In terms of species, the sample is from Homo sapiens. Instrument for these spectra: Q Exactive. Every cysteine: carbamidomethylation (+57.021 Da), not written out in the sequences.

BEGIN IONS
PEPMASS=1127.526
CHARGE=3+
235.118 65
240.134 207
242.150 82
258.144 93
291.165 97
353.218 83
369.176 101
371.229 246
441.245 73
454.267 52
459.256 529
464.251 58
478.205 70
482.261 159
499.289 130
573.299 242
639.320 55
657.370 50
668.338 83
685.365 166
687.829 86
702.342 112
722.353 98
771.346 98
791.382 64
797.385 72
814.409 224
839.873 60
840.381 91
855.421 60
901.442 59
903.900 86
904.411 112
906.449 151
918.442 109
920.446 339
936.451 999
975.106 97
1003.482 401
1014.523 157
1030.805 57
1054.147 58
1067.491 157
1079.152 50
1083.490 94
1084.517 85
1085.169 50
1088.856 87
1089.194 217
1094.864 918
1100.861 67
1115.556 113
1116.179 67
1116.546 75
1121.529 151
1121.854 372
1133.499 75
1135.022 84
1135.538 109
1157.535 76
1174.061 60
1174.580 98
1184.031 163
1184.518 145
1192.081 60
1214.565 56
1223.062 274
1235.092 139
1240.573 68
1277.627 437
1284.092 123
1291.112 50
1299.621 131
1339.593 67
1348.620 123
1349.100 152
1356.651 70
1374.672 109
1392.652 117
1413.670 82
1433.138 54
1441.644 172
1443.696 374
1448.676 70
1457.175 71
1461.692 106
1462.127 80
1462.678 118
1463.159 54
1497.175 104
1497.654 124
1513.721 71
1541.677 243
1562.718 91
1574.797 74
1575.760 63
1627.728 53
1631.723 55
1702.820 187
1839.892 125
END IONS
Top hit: KEIQWESLTTSAAEGAHPS[Phospho]PLMPHENPASGK (confidence 99%)
Modifications: phosphorylation on S19; Theoretical neutral mass: 3379.5544 Da; Bonds covered: 19 of 30; Order not fixed by the main ion series: K1-E2, T10-A12, A13-E14, G15-A16, P18-S19, P20-L21, P23-H24, P27-A28, S29-K31
Interpreted peaks: 291.165 y3, 459.256 y5, 573.299 y6, 702.342 y7, 936.451 y9, 1067.491 y10, 1277.627 y12, 639.320 y12^2+, 1541.677 y14, 771.346 y14^2+, 839.873 y15^2+, 903.900 y17^2+, 1133.499 y22^2+, 1184.031 y23^2+, 1240.573 y24^2+, 1284.092 y25^2+, 1348.620 y26^2+, 1441.644 y27^2+, 258.144 b2, 371.229 b3, 499.289 b4, 685.365 b5, 814.409 b6, 901.442 b7, 1014.523 b8, 1115.556 b9, 1374.672 b12, 1702.820 b16, 1839.892 b17, 920.446 b17^2+, 1157.535 b21^2+, 1223.062 b22^2+, 441.245 y5-H2O, 918.442 y9-H2O, 1443.696 y14-H3PO4, 722.353 y14-H3PO4^2+, 1084.517 y22-H3PO4^2+, 1135.022 y23-H3PO4^2+, 1235.092 y25-H3PO4^2+, 1299.621 y26-H3PO4^2+, 1339.593 y26-H2O^2+, 1392.652 y27-H3PO4^2+, 1433.138 y27-NH3^2+, 1497.175 y28-NH3^2+, 240.134 b2-H2O, 353.218 b3-H2O, 482.261 b4-NH3, 668.338 b5-NH3, 797.385 b6-NH3, 1003.482 b19-H3PO4^2+, 1174.061 b22-H3PO4^2+, 1214.565 b22-NH3^2+, 1291.112 b24-H3PO4^2+, 657.370 a5, 1094.864 precursor-H3PO4^3+, 1121.529 precursor-H2O^3+, 1121.854 precursor-NH3^3+, 235.118 HP internal, 242.150 IQ internal, 478.205 PHEN internal, 840.381 y15^2+ iso1, 904.411 y17^2+ iso1, 1116.546 b9 iso1, 1135.538 y23-H3PO4^2+ iso1, 1174.580 b22-H3PO4^2+ iso1, 1184.518 y23^2+ iso1, 1349.100 y26^2+ iso1, 1497.654 y28-NH3^2+ iso1